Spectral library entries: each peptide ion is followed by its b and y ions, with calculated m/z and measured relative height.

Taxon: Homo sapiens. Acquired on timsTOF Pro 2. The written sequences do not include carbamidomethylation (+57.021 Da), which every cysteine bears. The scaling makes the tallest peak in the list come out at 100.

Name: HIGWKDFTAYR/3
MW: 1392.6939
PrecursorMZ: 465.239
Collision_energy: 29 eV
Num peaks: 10
251.150 56 b2
308.172 46 b3
338.182 85 y2
450.732 71 y7++
494.251 32 b4
510.267 31 y4
622.346 100 b5
657.336 37 y5
737.373 13 b6
772.362 29 y6

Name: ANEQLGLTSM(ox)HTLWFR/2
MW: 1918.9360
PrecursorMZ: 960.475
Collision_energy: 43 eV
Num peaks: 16
315.130 100 b3
322.187 39 y2
443.188 51 b4
508.267 29 y3
556.273 46 b5
621.351 39 y4
722.398 71 y5
726.378 99 b7
827.426 29 b8
859.457 50 y6
1093.525 36 y8
1194.572 37 y9
1198.552 42 b11
1364.678 14 y11
1477.762 14 y12
1598.763 18 b14

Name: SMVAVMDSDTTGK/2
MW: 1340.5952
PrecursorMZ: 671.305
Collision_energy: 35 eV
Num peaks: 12
305.182 11 y3
318.148 49 b3
389.185 85 b4
406.230 58 y4
521.257 25 y5
608.289 100 y6
723.316 29 y7
821.353 38 b8
854.356 74 y8
953.424 25 y9
1024.462 28 y10
1123.530 58 y11

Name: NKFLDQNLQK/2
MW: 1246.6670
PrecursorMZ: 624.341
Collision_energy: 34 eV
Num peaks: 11
388.255 44 y3
390.214 38 b3
502.298 90 y4
503.298 33 b4
618.325 79 b5
630.357 17 y5
745.384 100 y6
746.383 94 b6
858.468 40 y7
973.510 24 b8
1005.536 98 y8

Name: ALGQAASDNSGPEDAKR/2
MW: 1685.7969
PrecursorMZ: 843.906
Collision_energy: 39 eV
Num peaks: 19
303.214 15 y2
370.208 31 b4
374.251 63 y3
441.246 24 b5
489.278 79 y4
512.283 35 b6
599.315 12 b7
714.342 30 b8
715.373 56 y6
772.395 86 y7
859.427 95 y8
915.417 23 b10
973.470 24 y9
1088.497 12 y10
1175.529 100 y11
1198.533 13 b13
1246.566 12 y12
1317.603 11 y13
1502.683 13 y15

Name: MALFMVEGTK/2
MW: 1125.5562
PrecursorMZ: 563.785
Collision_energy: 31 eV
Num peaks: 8
203.085 100 b2
316.169 40 b3
434.225 63 y4
533.293 22 y5
594.278 42 b5
664.333 28 y6
811.402 23 y7
995.523 21 y9

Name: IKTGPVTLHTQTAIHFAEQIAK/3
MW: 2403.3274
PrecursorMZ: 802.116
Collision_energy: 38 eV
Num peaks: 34
331.234 46 y3
343.234 27 b3
459.293 66 y4
472.253 52 y8++
497.308 25 b5
528.795 38 y9++
564.314 29 y10++
588.335 69 y5
588.840 100 b11++
659.372 23 y6
674.883 11 b13++
678.867 28 y12++
729.391 53 y13++
731.425 40 b14++
797.920 46 y14++
799.954 25 b15++
806.441 33 y7
873.489 10 b16++
904.986 62 y16++
909.007 30 b17++
943.500 31 y8
947.567 36 b9
973.528 25 b18++
1003.047 42 y18++
1031.558 31 y19++
1037.558 99 b19++
1082.081 58 y20++
1127.621 83 y10
1129.618 41 b21++
1228.668 20 y11
1356.727 27 y12
1457.775 10 y13
1461.842 20 b14
1594.834 12 y14

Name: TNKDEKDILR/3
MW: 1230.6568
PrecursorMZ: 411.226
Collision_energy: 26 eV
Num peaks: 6
288.203 28 y2
401.287 27 y3
516.314 55 y4
644.409 24 y5
773.452 100 y6
888.479 13 y7

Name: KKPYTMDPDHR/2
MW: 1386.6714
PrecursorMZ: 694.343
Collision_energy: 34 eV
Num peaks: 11
257.197 93 b2
312.178 71 y2
524.258 79 y4
618.361 17 b5
639.284 17 y5
770.325 97 y6
864.428 71 b7
871.373 47 y7
1034.436 60 y8
1076.508 100 b9
1131.489 24 y9

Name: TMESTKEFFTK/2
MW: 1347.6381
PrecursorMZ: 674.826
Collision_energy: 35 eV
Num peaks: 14
233.095 69 b2
362.138 56 b3
395.229 13 y3
449.170 43 b4
542.297 80 y4
671.340 76 y5
678.313 29 b6
799.435 26 y6
900.483 49 y7
954.424 54 b8
987.515 25 y8
1101.492 54 b9
1116.557 100 y9
1247.598 39 y10